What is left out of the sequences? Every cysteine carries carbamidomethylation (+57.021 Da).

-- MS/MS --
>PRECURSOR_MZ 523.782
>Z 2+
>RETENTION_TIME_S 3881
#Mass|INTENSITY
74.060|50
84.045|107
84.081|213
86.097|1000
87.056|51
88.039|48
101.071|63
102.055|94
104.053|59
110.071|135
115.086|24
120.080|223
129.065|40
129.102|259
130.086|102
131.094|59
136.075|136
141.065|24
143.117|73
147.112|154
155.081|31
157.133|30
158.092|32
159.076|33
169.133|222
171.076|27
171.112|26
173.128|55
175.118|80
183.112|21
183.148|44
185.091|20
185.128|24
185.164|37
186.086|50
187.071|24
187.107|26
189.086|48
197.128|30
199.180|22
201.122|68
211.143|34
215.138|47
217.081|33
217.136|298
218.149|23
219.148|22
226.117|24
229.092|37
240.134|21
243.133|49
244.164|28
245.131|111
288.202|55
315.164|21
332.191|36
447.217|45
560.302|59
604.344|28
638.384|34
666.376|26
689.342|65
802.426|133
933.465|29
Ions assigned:
147.112 y1 +K
218.149 y2 +A
332.191 y3 +N
447.217 y4 +D
560.302 y5 +I
689.342 y6 +E
802.426 y7 +L
933.465 y8 +M
245.131 b2 +LM
129.102 y1-H2O
130.086 y1-NH3
201.122 y2-NH3
315.164 y3-NH3
217.136 a2
158.092 NA-CO internal
186.086 NA internal
215.138 LE-CO internal
243.133 LE internal
84.045 imm E-H2O
84.081 imm K-NH3
86.097 imm L/I
87.056 imm N
88.039 imm D
102.055 imm E
104.053 imm M
Putative peptide: LMLEIDNAK 65% or IMLEIDNAK 30%
The sequence fits with Ile and with Leu.
Precursor neutral mass: 1045.549 Da

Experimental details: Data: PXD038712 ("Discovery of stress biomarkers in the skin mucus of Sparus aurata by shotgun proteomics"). Sample origin: Sparus aurata. Enzyme used for proteolysis: trypsin. Acquired on Q Exactive.